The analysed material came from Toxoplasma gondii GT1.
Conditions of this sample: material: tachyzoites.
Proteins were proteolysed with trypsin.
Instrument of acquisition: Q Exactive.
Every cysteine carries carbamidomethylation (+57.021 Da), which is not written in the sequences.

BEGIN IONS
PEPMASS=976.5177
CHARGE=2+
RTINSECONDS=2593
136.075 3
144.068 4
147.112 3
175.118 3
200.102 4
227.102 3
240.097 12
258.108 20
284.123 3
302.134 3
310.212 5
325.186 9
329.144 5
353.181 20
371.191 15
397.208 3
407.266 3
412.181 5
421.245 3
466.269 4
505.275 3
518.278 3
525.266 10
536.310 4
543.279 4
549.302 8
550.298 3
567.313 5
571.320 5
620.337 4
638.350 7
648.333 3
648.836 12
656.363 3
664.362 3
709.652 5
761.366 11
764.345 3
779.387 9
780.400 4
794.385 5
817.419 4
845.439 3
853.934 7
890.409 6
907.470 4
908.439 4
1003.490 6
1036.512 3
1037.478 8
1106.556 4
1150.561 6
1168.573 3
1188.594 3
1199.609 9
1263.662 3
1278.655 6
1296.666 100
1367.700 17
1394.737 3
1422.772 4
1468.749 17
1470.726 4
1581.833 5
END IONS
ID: EQLLTAPPVLEGADEELK
Conf.: near certain, 99%
Competing matches: none close
Monoisotopic mass: 1951.0150 Da | Mass error: +3.0 ppm | Backbone bonds with an ion: 11 of 17 | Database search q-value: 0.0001 | Protein match: Putative 26s proteasome regulatory complex subunit (TGGT1_238180, S7URU8) | Location: 268-285 | Protein's organism: Toxoplasma gondii | Precursor neutral mass: 1951.021 Da | Order taken from the database: E1-Q2, P8-V9, G12-D14, E15-L17
Identified fragments:
| m/z | ion |
|---|---|
| 147.112 | y1 |
| 240.097 | b2-18 |
| 258.108 | b2 |
| 310.212 | int PVL |
| 353.181 | b3-18 |
| 371.191 | b3 |
| 407.266 | int PPVL |
| 466.269 | b4-18 |
| 518.278 | y4 |
| 536.310 | int PPVLE |
| 567.313 | b5-18 |
| 638.350 | b6-18 |
| 648.836 | y12^2 |
| 656.363 | b6 |
| 761.366 | y7 |
| 890.409 | y8 |
| 1003.490 | y9 |
| 1199.609 | y11 |
| 1278.655 | y12-18 |
| 1296.666 | y12 |
| 1367.700 | y13 |
| 1468.749 | y14 |
| 1581.833 | y15 |